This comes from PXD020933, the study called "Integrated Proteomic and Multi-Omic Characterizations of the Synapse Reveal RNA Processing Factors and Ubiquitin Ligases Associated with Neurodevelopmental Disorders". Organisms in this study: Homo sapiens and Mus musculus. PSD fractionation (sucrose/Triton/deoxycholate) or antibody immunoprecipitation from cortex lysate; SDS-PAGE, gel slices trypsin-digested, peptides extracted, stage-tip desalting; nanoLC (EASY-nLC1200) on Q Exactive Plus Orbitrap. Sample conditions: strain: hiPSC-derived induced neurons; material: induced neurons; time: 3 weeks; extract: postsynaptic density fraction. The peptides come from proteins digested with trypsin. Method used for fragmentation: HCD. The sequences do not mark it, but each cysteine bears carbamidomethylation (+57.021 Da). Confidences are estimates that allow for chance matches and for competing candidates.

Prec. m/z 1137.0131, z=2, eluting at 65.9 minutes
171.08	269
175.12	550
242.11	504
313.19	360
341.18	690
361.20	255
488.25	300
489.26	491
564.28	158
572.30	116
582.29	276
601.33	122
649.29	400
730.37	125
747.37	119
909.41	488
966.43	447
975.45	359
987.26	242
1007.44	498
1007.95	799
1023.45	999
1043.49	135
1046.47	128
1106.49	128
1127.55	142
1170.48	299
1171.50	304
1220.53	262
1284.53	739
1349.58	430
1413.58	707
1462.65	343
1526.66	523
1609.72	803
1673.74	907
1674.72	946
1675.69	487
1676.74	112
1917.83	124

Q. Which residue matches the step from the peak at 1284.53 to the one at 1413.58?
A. Difference 129.05, in line with glutamate (E) (residue mass 129.04).

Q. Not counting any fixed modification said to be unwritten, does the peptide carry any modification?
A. Yes, this peptide carries oxidation on M12.

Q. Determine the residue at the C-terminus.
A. Arginine [R].

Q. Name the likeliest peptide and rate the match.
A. TSAPSGVFLENM(ox)GGPYCQWR
P(correct): 99%

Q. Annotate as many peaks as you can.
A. 171.08: b2-H2O+, 175.12: y1+, 242.11: b3-H2O+, 341.18: int PSGV, 361.20: y2+, 488.25: int PSGVF, 489.26: y3+, 582.29: b7-H2O+, 649.29: y4+, 747.37: b8+, 909.41: y6+, 966.43: y7+, 975.45: y17-CH4SO++, 1007.44: y17++, 1023.45: y8+, 1106.49: y9-CH4SO+, 1170.48: y9+, 1220.53: y10-CH4SO+, 1284.53: y10+, 1349.58: y11-CH4SO+, 1413.58: y11+, 1526.66: y12+, 1609.72: y13-CH4SO+, 1673.74: y13+

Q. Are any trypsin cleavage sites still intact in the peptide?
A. It has none.

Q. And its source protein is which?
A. Contactin-associated protein 1 (CNTNAP1, P78357, Homo sapiens), residues 815 to 834.